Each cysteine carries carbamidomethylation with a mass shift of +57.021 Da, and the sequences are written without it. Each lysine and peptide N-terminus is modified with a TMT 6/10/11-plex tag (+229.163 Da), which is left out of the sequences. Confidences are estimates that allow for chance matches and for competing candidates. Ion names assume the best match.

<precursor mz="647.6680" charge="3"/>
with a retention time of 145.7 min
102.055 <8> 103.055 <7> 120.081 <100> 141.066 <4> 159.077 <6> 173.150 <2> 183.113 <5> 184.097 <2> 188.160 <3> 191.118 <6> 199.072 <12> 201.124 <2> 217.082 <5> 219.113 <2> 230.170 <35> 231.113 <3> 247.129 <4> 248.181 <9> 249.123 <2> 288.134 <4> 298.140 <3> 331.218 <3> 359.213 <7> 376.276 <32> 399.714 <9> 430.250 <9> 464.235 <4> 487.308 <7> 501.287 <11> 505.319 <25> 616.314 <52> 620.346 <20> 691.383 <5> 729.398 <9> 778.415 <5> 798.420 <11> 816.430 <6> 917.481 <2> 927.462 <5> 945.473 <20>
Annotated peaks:
y1 +K	376.276
y2 +E	505.319
y3 +D	620.346
y4 +A	691.383
y5 +S	778.415
b1 +E	359.213
b2 +A	430.250
b3 +A	501.287
b4 +D	616.314
b5 +L	729.398
b6 +S	816.430
b7 +E	945.473
y2-H2O	487.308
b6-H2O	798.420
b7-H2O	927.462
a1	331.218
a7	917.481
AS-H2O internal	141.066
AS internal	159.077
LS-H2O internal	183.113
FA-CO internal	191.118
SE-H2O internal	199.072
LS internal	201.124
SE internal	217.082
FA internal	219.113
imm E	102.055
imm F	120.081
whole tag	230.170
Interpretation: EAADLSEFASADEK (almost certain)
Modified residues: only the fixed ones | Error: +2.1 ppm | Share of listed intensity explained: 89% | Organism: Emiliania huxleyi | Order not fixed by the main ion series: F8-A9

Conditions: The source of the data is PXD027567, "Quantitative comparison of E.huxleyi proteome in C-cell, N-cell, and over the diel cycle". Species of origin: Emiliania huxleyi. The proteins were cleaved with trypsin. Instrument and fragmentation method: Q Exactive HF, HCD.